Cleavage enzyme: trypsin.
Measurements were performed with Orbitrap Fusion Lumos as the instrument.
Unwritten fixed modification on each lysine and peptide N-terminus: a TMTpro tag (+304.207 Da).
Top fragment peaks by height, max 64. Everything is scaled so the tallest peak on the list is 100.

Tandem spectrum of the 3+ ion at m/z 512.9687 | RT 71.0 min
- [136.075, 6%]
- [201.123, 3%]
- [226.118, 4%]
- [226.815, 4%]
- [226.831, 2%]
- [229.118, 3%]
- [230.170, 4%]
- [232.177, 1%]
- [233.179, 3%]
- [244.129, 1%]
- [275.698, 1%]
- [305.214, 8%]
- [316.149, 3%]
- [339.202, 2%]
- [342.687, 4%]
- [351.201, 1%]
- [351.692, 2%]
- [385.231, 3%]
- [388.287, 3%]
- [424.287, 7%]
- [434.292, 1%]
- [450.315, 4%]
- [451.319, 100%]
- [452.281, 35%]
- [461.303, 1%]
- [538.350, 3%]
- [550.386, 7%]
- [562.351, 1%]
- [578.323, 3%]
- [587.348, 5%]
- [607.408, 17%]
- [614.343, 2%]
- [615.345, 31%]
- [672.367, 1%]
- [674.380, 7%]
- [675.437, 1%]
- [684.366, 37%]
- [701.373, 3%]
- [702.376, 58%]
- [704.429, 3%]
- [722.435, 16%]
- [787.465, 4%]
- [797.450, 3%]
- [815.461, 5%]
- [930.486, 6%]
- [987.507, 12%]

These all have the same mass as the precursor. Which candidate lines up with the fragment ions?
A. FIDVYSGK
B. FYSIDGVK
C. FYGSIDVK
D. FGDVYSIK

B fits best.

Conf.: firm
Annotated peaks:
| m/z | ion |
|---|---|
| 136.075 | Imm-Y |
| 201.123 | int. SI |
| 229.118 | int. ID |
| 275.698 | y2++ |
| 305.214 | whole tag |
| 316.149 | int. SID |
| 424.287 | a1 |
| 434.292 | y1-NH3 |
| 451.319 | y1 |
| 452.281 | b1 |
| 550.386 | y2 |
| 587.348 | a2 |
| 607.408 | y3 |
| 615.345 | b2 |
| 674.380 | a3 |
| 684.366 | b3-H2O |
| 702.376 | b3 |
| 704.429 | y4-H2O |
| 722.435 | y4 |
| 787.465 | a4 |
| 797.450 | b4-H2O |
| 815.461 | b4 |
| 930.486 | b5 |
| 987.507 | b6 |